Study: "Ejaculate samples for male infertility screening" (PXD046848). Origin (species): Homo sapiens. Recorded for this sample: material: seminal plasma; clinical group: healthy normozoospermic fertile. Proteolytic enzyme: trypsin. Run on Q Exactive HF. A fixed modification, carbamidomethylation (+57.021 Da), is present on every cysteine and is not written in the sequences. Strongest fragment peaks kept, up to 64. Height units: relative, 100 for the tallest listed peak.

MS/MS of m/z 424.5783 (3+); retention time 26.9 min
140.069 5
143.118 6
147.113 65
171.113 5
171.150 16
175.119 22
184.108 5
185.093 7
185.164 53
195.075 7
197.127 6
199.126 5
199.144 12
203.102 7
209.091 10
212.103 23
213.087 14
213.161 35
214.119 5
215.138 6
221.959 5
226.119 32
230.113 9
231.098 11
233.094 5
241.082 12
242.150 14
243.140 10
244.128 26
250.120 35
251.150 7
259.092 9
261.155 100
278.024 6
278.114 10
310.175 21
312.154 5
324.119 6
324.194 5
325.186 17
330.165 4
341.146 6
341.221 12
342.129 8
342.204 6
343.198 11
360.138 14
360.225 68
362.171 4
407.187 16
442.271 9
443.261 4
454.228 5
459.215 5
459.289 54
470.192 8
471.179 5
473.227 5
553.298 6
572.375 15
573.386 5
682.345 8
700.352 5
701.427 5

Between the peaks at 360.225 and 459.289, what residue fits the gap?
The gap equals 99.064 and corresponds to valine (V), which has a residue mass of 99.068.

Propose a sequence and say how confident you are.
* VLQTEELVVNK (0.99)

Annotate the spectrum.
y1	147.113
int. VV-CO	171.150
a2	185.164
int. VV	199.144
int. TE-CO	203.102
int. QT-H2O	212.103
int. TE-H2O	213.087
b2	213.161
int. VN	214.119
int. QT	230.113
int. TE	231.098
int. EE-H2O	241.082
int. LQ	242.150
y2-NH3	244.128
int. EE	259.092
y2	261.155
b3-NH3	324.194
b3	341.221
y6-H2O(2+)	342.204
y3-NH3	343.198
y3	360.225
b4	442.271
y4	459.289
int. TEEL	473.227
b5-H2O	553.298
y5	572.375
b6-H2O	682.345
b6	700.352
y6	701.427

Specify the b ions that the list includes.
b2, b3, b4 and b6.

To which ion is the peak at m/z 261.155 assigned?
That's y2 at m/z 261.155, in other words the last 2 residues (NK), charge 1+.